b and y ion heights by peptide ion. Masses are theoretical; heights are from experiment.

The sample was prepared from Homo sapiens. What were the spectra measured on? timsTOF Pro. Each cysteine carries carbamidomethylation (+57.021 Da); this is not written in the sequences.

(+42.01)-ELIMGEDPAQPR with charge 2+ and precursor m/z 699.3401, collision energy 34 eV
272.172; 100 "y2"
400.230; 80 "y3"
529.269; 58 "b4"
683.347; 80 "y6"
869.411; 78 "y8"
1126.509; 46 "b10"
1223.561; 63 "b11"

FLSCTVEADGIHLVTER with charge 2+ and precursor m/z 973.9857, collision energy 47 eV
261.160; 54 "b2"
304.162; 45 "y2"
348.192; 97 "b3"
405.209; 91 "y3"
504.278; 89 "y4"
508.222; 45 "b4"
617.362; 92 "y5"
708.339; 19 "b6"
754.421; 79 "y6"
867.505; 46 "y7"
924.526; 48 "y8"
1023.445; 41 "b9"
1039.553; 52 "y9"
1110.590; 54 "y10"
1239.633; 100 "y11"
1338.701; 46 "y12"

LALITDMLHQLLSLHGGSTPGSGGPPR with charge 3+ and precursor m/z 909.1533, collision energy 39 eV
582.281; 100 "y13++"
627.371; 38 "b6"
724.374; 56 "y8"
795.423; 52 "y17++"
859.453; 76 "y18++"
912.453; 49 "y10"
927.982; 48 "y19++"
1026.496; 63 "y12"
1158.082; 37 "y23++"
1163.555; 61 "y13"
1271.166; 39 "y25++"

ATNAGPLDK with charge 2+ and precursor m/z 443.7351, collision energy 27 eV
358.172; 73 "b4"
472.277; 95 "y4"
529.298; 27 "y5"
600.335; 87 "y6"
714.378; 78 "y7"
815.426; 100 "y8"

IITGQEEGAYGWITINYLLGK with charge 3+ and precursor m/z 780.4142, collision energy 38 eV
227.175; 70 "b2"
317.218; 63 "y3"
430.302; 43 "y4"
513.303; 68 "b5"
517.816; 76 "y9++"
593.366; 80 "y5"
642.346; 19 "b6"
707.409; 59 "y6"
756.417; 49 "y13++"
771.388; 56 "b7"
820.493; 46 "y7"
828.410; 57 "b8"
899.447; 50 "b9"
921.540; 100 "y8"
1034.625; 40 "y9"
1062.510; 32 "b10"
1119.532; 63 "b11"
1305.611; 46 "b12"

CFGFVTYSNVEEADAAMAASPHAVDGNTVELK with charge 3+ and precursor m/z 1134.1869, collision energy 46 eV
365.128; 86 "b3"
389.239; 90 "y3"
512.196; 86 "b4"
611.265; 45 "b5"
820.409; 100 "y16++"
962.408; 43 "b8"
1175.519; 60 "b10"
1445.182; 81 "y28++"
1547.227; 36 "y30++"